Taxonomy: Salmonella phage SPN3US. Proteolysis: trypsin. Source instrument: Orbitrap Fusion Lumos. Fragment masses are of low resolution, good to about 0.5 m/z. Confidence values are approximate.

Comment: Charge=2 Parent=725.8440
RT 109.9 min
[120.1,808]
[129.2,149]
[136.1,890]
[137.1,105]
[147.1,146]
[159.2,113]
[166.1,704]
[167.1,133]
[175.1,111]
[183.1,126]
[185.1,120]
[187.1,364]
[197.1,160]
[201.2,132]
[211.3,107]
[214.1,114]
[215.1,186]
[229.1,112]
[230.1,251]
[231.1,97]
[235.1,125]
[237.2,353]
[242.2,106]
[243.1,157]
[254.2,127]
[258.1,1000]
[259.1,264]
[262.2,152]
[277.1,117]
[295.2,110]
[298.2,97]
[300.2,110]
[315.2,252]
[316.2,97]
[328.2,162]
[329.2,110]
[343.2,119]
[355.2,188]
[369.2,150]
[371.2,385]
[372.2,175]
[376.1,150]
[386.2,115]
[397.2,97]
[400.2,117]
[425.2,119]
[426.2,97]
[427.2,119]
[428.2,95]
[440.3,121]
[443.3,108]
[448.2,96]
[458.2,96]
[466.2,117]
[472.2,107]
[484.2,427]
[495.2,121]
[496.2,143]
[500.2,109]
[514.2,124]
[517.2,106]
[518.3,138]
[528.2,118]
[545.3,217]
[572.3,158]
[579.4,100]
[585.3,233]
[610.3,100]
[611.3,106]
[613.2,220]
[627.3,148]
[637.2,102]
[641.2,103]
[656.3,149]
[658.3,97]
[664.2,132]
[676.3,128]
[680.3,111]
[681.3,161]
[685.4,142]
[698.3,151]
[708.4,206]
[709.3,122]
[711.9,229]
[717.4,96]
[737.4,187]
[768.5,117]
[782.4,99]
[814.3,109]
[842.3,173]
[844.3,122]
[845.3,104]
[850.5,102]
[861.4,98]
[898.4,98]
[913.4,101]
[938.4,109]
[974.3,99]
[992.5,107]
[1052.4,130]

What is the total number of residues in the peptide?
It has 12 residues.

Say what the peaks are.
[(120.1, "F immonium"), (136.1, "Y immonium"), (159.2, "W immonium"), (166.1, "y1"), (230.1, "a2"), (237.2, "y2"), (258.1, "b2"), (343.2, "a3"), (371.2, "b3"), (400.2, "y3"), (496.2, "y4-H2O"), (500.2, "b4-H2O"), (514.2, "y4"), (518.3, "b4"), (658.3, "b6-H2O"), (676.3, "b6")]

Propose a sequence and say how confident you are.
AWLFGTNFNYAF
Confidence: 99%
Alternatives: n/a